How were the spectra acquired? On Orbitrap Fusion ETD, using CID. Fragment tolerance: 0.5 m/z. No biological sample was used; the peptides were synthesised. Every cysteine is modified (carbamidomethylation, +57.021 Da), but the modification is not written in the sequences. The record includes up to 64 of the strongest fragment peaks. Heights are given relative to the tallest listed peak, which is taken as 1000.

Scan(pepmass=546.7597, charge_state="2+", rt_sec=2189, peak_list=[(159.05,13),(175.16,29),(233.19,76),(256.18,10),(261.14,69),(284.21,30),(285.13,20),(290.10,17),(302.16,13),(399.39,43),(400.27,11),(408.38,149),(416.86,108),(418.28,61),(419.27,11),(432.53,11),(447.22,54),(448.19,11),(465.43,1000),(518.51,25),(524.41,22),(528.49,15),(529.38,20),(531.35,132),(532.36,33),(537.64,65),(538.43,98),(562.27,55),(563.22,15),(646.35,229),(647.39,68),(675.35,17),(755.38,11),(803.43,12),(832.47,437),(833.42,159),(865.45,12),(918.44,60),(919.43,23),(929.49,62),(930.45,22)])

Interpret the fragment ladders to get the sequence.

The neutral mass calculated from the precursor m/z 546.7597 and charge 2+ is 1091.505 Da.

y ladder, read from the C-terminal end, beginning with water plus a proton (19.018):
y1 175.16: +156.14 = R
y3 418.28: +243.12 = possibly D + K/Q, or E + N, or G + W, or R + S (order not shown)
y4 531.35: +113.07 = L/I
y5 646.35: +115.00 = D
y6 832.47: +186.12 = W
y7 929.49: +97.02 = P
Remaining mass between the last y ion and MH+: 163.02 = Y

The b series is read from the N-terminus and starts from a proton (1.007):
b2 261.14: +260.13 = possibly E + M, or F + L/I, or L/I + M(+15.99), or P + Y (order not shown)
b3 447.22: +186.08 = W
b4 562.27: +115.05 = D
b5 675.35: +113.08 = L/I
b6 803.43: +128.08 = K/Q
b7 918.44: +115.01 = D
From the last b ion up to MH+ less water: 156.06 = R

The sequence assigned to this spectrum is YPWDLQDR, and its computed mass is 1091.504 Da. The masses do not tell L from I or K from Q, so that choice is not read from the ladders.

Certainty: 99%
Peak labels: 175.16 [y1] | 233.19 [a2] | 261.14 [b2] | 416.86 [y6^2+] | 418.28 [y3] | 447.22 [b3] | 448.19 [b3 M+1] | 465.43 [y7^2+] | 531.35 [y4] | 532.36 [y4 M+1] | 562.27 [b4] | 563.22 [b4 M+1] | 646.35 [y5] | 675.35 [b5] | 803.43 [b6] | 832.47 [y6] | 833.42 [y6 M+1] | 918.44 [b7] | 919.43 [b7 M+1] | 929.49 [y7] | 930.45 [y7 M+1]